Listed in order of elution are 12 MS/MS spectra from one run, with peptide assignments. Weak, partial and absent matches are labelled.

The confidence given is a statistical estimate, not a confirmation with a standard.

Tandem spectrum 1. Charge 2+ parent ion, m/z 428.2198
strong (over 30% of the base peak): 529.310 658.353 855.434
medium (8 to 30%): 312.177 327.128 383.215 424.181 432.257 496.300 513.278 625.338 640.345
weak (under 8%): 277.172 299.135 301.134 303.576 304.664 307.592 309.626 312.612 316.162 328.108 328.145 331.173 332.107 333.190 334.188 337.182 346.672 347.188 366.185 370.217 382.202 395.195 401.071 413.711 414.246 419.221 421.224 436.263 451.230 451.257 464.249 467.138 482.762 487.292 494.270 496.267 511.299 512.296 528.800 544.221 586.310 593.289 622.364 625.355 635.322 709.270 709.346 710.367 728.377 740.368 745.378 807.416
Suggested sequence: QS(-h2o)EPVGTR - 0.65; QSE(-h2o)PVGTR - 0.05
The site of the modification is ambiguous.
Fragment annotation, taking the likeliest candidate: [(333.19, "y3"), (432.26, "y4"), (529.31, "y5"), (658.35, "y6"), (327.13, "b3"), (424.18, "b4"), (316.16, "y3-NH3"), (414.25, "y4-H2O"), (511.30, "y5-H2O"), (640.35, "y6-H2O"), (299.14, "a3"), (419.22, "precursor-H2O++"), (855.43, "precursor"), (395.20, "internal S(-h2o)EPV")]

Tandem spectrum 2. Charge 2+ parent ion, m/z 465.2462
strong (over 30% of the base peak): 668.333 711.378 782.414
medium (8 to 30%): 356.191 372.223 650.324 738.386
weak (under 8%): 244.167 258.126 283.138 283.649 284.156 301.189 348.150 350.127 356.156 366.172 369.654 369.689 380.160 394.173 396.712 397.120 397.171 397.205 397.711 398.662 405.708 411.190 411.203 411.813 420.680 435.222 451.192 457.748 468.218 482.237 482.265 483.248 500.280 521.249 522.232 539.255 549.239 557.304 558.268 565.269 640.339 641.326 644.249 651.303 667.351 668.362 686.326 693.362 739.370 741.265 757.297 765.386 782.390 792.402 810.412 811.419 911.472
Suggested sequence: FAAT(-h2o)GQAGPK - 0.90
Elemental formula: C42H64N12O12
Theoretical neutral mass: 928.4767 Da
Fragment annotation: [(244.17, "y2"), (301.19, "y3"), (372.22, "y4"), (500.28, "y5"), (557.30, "y6"), (640.34, "y7"), (711.38, "y8"), (356.19, "y8++"), (782.41, "y9"), (558.27, "b6"), (686.33, "b8"), (284.16, "y3-NH3"), (483.25, "y5-NH3"), (693.36, "y8-H2O"), (765.39, "y9-NH3"), (283.14, "internal AAT(-h2o)G")]

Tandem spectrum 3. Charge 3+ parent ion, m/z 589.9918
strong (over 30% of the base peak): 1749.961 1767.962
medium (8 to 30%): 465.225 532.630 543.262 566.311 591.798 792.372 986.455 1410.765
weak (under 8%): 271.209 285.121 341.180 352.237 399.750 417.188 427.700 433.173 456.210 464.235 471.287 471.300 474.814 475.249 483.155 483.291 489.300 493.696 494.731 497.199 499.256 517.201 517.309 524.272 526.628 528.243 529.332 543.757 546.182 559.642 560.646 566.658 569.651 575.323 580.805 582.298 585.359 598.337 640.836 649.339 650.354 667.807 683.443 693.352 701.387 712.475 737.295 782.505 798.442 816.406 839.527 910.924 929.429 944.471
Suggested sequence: ATK(cam)IIVVGHTDTSGSPK - 0.85
Elemental formula: C76H130N22O26
Theoretical neutral mass: 1766.9527 Da
Fragment annotation: [(475.25, "y5"), (792.37, "y8"), (929.43, "y9"), (465.23, "y9++"), (986.46, "y10"), (543.26, "y11++"), (649.34, "y13++"), (1410.77, "y14"), (798.44, "y15++"), (532.63, "y15+++"), (566.31, "y16+++"), (471.29, "b4"), (683.44, "b6"), (782.51, "b7"), (839.53, "b8"), (456.21, "y9-H2O++"), (640.84, "y13-NH3++"), (341.18, "b3-NH3"), (1767.96, "precursor")]

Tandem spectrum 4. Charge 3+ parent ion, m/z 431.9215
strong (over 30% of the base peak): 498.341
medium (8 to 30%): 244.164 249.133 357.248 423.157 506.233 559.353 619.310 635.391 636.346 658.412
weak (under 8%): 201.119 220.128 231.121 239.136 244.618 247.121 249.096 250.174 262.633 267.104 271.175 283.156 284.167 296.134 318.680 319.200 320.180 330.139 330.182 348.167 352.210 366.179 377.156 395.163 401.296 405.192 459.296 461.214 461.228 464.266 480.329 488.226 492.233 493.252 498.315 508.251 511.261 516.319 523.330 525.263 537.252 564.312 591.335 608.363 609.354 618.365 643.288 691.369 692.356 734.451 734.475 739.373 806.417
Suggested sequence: KHEQIVTTLPK - 0.40
Fragment annotation: [(244.16, "y2"), (357.25, "y3"), (559.35, "y5"), (658.41, "y6"), (636.35, "b5"), (318.68, "b5++"), (271.18, "y5-H2O++"), (249.13, "b2-NH3"), (506.23, "b4-NH3"), (619.31, "b5-NH3"), (508.25, "internal HEQI")]

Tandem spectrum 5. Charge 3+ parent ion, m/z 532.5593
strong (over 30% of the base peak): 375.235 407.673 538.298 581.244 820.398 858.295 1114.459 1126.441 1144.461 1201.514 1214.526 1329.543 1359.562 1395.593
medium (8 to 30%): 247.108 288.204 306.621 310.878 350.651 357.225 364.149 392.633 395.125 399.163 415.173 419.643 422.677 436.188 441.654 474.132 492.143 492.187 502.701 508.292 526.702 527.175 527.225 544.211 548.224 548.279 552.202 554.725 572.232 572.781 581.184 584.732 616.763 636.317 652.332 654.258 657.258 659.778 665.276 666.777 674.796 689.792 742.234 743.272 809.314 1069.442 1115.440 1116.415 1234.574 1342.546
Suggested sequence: AEYAGGEGNANYSIR, carrying an aluminium ion in place of three protons (+23.958 Da) at an undetermined site - 0.90
Fragment annotation: [(288.20, "y2"), (375.24, "y3"), (538.30, "y4"), (652.33, "y5"), (581.24, "y11++"), (616.76, "y12++"), (1395.59, "y13"), (364.15, "b3"), (357.23, "y3-H2O"), (820.40, "y7-NH3"), (1144.46, "y11-NH3"), (572.23, "y11-H2O++"), (1214.53, "y12-H2O"), (689.79, "y13-NH3++")]

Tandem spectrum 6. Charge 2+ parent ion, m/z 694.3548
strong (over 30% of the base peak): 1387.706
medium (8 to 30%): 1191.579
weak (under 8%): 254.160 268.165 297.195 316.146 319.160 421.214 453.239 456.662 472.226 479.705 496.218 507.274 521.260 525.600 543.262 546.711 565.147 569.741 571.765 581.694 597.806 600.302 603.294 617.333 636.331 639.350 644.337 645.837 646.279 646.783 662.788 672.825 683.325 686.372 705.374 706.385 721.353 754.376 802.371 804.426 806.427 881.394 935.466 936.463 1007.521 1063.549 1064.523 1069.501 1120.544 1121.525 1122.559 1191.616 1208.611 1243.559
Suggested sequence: PVAGGAETALTTDGK - 0.99
Elemental formula: C58H98N16O23
Theoretical neutral mass: 1386.6991 Da
Fragment annotation: [(319.16, "y3"), (521.26, "y5"), (705.37, "y7"), (806.43, "y8"), (935.47, "y9"), (1120.54, "y12"), (1191.58, "y13"), (645.84, "y14++"), (268.17, "b3"), (453.24, "b6"), (683.33, "b8"), (754.38, "b9"), (1387.71, "precursor"), (936.46, "y9 M+1")]

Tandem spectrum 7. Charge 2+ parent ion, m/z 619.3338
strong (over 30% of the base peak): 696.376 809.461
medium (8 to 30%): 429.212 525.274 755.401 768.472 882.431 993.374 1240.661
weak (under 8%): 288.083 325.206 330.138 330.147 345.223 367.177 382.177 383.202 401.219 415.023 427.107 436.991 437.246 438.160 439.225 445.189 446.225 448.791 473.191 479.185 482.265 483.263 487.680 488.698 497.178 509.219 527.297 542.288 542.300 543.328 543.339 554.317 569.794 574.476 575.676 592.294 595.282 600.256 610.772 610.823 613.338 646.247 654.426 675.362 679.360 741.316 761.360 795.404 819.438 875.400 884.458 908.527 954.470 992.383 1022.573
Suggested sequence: TNNVLPSTVHR - 0.55
Fragment annotation: [(696.38, "y6"), (809.46, "y7"), (908.53, "y8"), (1022.57, "y9"), (330.14, "b3"), (429.21, "b4"), (542.29, "b5"), (679.36, "y6-NH3"), (610.82, "precursor-NH3++")]

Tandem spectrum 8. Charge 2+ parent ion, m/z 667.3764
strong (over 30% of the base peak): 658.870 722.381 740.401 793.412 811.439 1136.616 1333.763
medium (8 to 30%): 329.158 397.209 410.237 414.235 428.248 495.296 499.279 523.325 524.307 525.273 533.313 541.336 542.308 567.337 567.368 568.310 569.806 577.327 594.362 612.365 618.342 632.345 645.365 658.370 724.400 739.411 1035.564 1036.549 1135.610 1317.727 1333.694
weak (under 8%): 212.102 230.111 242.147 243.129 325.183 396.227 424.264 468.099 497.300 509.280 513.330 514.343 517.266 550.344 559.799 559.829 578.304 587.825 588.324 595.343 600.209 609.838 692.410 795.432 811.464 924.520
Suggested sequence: VVT(-h2o)QLAPTPVGNR - 0.40
Fragment annotation: [(542.31, "y5"), (740.40, "y7"), (811.44, "y8"), (924.52, "y9"), (1135.61, "y11"), (568.31, "y11++"), (410.24, "b4"), (523.33, "b5"), (594.36, "b6"), (329.16, "y3-NH3"), (525.27, "y5-NH3"), (722.38, "y7-H2O"), (1035.56, "y10-NH3"), (559.80, "y11-NH3++"), (577.33, "b6-NH3"), (658.37, "precursor-H2O++"), (658.87, "precursor-NH3++"), (212.10, "internal T(-h2o)Q"), (242.15, "internal QL"), (325.18, "internal T(-h2o)QL")]

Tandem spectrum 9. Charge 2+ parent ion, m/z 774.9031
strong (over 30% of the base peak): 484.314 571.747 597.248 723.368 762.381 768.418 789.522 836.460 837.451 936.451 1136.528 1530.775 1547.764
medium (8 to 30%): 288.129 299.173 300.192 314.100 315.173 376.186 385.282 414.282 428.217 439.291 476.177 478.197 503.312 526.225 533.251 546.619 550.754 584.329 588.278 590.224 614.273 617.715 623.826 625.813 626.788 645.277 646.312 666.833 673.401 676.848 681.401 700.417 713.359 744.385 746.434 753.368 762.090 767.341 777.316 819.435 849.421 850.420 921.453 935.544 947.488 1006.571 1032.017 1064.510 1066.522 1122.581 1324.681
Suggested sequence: VVTLAQSSPTLEM(ox)R selected as M+1 - 0.20; QVAEDAVLNAN(deam)YIK - 0.10; QVAEDAVLN(deam)ANYIK - 0.05
Fragment annotation, taking the likeliest candidate: [(762.38, "y6"), (849.42, "y7"), (936.45, "y8"), (1064.51, "y9"), (300.19, "b3"), (484.31, "b5"), (744.39, "y6-H2O"), (666.83, "y12-NH3++"), (681.40, "b7-H2O"), (768.42, "b8-H2O"), (850.42, "y7 M+1")]

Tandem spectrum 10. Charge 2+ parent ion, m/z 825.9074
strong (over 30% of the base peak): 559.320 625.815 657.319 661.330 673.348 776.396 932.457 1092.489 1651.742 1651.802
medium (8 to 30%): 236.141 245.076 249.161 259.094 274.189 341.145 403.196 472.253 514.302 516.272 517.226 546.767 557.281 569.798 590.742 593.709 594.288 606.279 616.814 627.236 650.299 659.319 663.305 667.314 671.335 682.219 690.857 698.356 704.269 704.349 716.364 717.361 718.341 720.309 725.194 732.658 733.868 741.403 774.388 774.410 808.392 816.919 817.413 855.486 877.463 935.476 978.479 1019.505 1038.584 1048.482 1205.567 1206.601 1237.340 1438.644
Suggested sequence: AFVQLC(cam)GTTPC(cam)QLR - 0.90
Elemental formula: C70H115N21O21S2
Theoretical neutral mass: 1649.8018 Da
Termini: one end was not made by the enzyme
Fragment annotation: [(673.35, "y5"), (774.39, "y6"), (932.46, "y8"), (1092.49, "y9"), (1205.57, "y10"), (667.31, "y11++"), (559.32, "b5"), (978.48, "b9"), (594.29, "y10-H2O++")]

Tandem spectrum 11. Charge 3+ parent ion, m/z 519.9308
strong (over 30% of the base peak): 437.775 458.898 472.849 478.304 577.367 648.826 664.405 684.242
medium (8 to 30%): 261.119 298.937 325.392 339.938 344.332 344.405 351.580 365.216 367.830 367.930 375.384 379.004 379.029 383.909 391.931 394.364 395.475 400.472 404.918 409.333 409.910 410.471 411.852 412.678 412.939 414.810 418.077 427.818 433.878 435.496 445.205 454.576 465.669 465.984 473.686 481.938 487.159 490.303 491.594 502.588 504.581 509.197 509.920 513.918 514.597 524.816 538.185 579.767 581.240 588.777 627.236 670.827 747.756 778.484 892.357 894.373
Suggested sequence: KASDEEPLSVLAFK with an aluminium ion in place of three protons (+23.958 Da); the site is not settled - 0.40
Fragment annotation: [(365.22, "y3"), (478.30, "y4"), (577.37, "y5"), (664.41, "y6"), (437.78, "y8++"), (684.24, "b6"), (894.37, "b8"), (670.83, "y12-H2O++"), (588.78, "b11-NH3++"), (513.92, "precursor-H2O+++")]

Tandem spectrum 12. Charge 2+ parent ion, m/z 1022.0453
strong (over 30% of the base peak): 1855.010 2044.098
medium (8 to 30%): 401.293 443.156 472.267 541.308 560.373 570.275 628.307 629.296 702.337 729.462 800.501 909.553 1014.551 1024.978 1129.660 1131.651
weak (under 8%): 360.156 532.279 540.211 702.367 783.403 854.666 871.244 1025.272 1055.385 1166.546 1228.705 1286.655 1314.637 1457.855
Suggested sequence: GMPTTVNNVESIAVAGTILR - 0.85
Elemental formula: C87H151N25O29S
Theoretical neutral mass: 2042.0830 Da
Termini: one end was not made by the enzyme
Fragment annotation: [(401.29, "y3"), (729.46, "y7"), (800.50, "y8"), (1129.66, "y11"), (1855.01, "y18"), (1314.64, "b13")]

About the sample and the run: This one is from Caulobacter vibrioides NA1000. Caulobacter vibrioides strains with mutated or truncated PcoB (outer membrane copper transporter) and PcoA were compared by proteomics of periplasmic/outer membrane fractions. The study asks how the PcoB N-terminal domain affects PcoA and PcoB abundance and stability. Sample details: strain: NA1000; medium: PYE. Digestion of the proteins employed trypsin. The spectra were recorded on timsTOF Pro.